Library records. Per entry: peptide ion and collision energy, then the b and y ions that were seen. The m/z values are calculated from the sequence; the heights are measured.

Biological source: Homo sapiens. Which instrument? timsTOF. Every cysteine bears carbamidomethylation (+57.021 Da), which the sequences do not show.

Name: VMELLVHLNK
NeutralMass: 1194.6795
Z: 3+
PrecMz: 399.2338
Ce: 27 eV
1. 360.1588 62% b3
2. 374.2398 38% y3
3. 511.2987 100% y4
4. 525.2943 56% b9++
5. 610.3671 17% y5
6. 723.4512 45% y6
7. 836.5353 50% y7

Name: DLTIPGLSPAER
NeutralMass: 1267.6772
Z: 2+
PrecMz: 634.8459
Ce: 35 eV
1. 330.1660 32% b3
2. 375.1987 40% y3
3. 443.2500 50% b4
4. 472.2514 48% y4
5. 540.3028 48% b5
6. 559.2834 36% y5
7. 672.3675 38% y6
8. 729.3890 23% y7
9. 797.4404 22% b8
10. 826.4418 100% y8
11. 939.5258 30% y9

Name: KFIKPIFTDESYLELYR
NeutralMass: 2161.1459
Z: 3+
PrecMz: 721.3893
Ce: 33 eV
1. 364.2469 71% b6++
2. 389.2547 60% b3
3. 437.7811 52% b7++
4. 451.2664 77% y3
5. 488.3049 23% b8++
6. 517.3497 55% b4
7. 545.8184 100% b9++
8. 580.3090 42% y4
9. 610.3397 14% b10++
10. 614.4025 48% b5
11. 653.8557 86% b11++
12. 693.3930 86% y5
13. 727.4865 47% b6
14. 823.4091 48% y13++
15. 856.4507 80% b14++
16. 856.4564 37% y6
17. 874.5549 68% b7
18. 887.4565 47% y14++
19. 943.4883 27% y7
20. 943.9985 58% y15++
21. 975.6026 30% b8
22. 1090.6295 29% b9
23. 1187.5579 19% y9
24. 1288.6056 23% y10

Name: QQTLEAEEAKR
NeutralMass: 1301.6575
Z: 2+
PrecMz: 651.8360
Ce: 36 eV
1. 257.1244 52% b2
2. 303.2139 37% y2
3. 358.1721 8% b3
4. 503.2936 82% y4
5. 632.3362 100% y5
6. 703.3734 27% y6
7. 800.3785 58% b7
8. 832.4159 22% y7
9. 945.5000 8% y8
10. 1046.5476 79% y9
11. 1174.6062 22% y10

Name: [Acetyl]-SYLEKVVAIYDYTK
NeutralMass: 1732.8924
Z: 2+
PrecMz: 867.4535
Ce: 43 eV
1. 293.1132 100% b2
2. 406.1973 59% b3
3. 526.2507 41% y4
4. 535.2399 57% b4
5. 663.3348 27% b5
6. 689.3141 71% y5
7. 802.3981 61% y6
8. 972.5037 58% y8
9. 1328.7096 50% y11
10. 1441.7937 45% y12

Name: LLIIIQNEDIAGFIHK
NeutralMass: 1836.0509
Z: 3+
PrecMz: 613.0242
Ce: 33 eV
1. 227.1754 54% b2
2. 284.1717 50% y2
3. 340.2595 65% b3
4. 397.2558 69% y3
5. 453.3435 77% b4
6. 601.3456 47% y5
7. 636.3226 89% y11++
8. 672.3828 49% y6
9. 692.8646 92% y12++
10. 749.4066 42% y13++
11. 785.4669 100% y7
12. 805.9487 55% y14++
13. 900.4938 62% y8
14. 1029.5364 67% y9
15. 1052.5986 38% b9
16. 1143.5793 9% y10

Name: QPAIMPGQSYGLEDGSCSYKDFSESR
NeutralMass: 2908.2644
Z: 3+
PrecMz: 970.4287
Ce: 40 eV
1. 262.1510 24% y2
2. 297.1557 26% b3
3. 410.2398 31% b4
4. 478.2256 21% y4
5. 541.2803 31% b5
6. 559.7593 27% y9++
7. 625.2940 29% y5
8. 638.3331 6% b6
9. 639.7746 13% y10++
10. 695.3545 16% b7
11. 711.8013 57% y12++
12. 740.3210 40% y6
13. 769.3148 31% y13++
14. 823.4131 13% b8
15. 833.8361 20% y14++
16. 868.4159 24% y7
17. 890.3782 22% y15++
18. 910.4451 25% b9
19. 918.8889 23% y16++
20. 1000.4205 37% y17++
21. 1031.4792 14% y8
22. 1043.9365 28% y18++
23. 1107.9658 28% y19++
24. 1118.5112 10% y9
25. 1136.4766 30% y20++
26. 1185.0029 100% y21++
27. 1243.6140 3% b12
28. 1250.5232 40% y22++
29. 1307.0652 18% y23++
30. 1342.5837 11% y24++
31. 1422.5955 16% y12
32. 1487.6835 13% b14

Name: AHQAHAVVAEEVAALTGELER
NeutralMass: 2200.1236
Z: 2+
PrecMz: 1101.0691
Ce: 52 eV
1. 337.1619 45% b3
2. 417.2456 58% y3
3. 545.2579 33% b5
4. 616.2950 100% b6
5. 715.3635 18% b7
6. 1387.7063 16% y13

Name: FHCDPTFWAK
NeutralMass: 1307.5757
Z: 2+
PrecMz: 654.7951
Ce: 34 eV
1. 218.1499 33% y2
2. 285.1346 80% b2
3. 404.2292 97% y3
4. 445.1653 25% b3
5. 551.2977 34% y4
6. 560.1922 26% b4
7. 657.2449 19% b5
8. 749.3981 54% y6
9. 758.2927 28% b6
10. 864.4250 38% y7
11. 905.3610 27% b7
12. 1024.4557 100% y8
13. 1091.4403 23% b8
14. 1162.4775 25% b9

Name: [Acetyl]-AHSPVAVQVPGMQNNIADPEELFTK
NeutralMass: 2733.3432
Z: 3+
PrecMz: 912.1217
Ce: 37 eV
1. 248.1605 100% y2
2. 395.2289 76% y3
3. 432.2291 80% y7++
4. 543.2905 84% b11++
5. 605.3042 39% b6
6. 672.8401 90% b13++
7. 695.8461 70% y12++
8. 704.3726 95% b7
9. 729.8616 73% b14++
10. 759.8754 56% y13++
11. 786.8830 73% b15++
12. 832.4312 44% b8
13. 863.4509 34% y7
14. 902.4327 53% y16++
15. 931.4996 93% b9
16. 978.4778 64% y8
17. 1049.5048 21% b20++
18. 1049.5150 36% y9
19. 1085.5739 9% b11
20. 1162.5990 45% y10

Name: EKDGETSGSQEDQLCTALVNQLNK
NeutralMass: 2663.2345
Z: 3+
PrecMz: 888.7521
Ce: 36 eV
1. 261.1557 38% y2
2. 358.2085 72% y6++
3. 446.1881 36% b9++
4. 502.2984 34% y4
5. 616.3413 100% y5
6. 637.3503 59% y11++
7. 747.3156 52% b7
8. 887.4436 47% y15++
9. 899.5309 25% y8
10. 975.4233 37% b18++
11. 1000.5786 36% y9
12. 1160.6093 32% y10
13. 1202.5503 33% b22++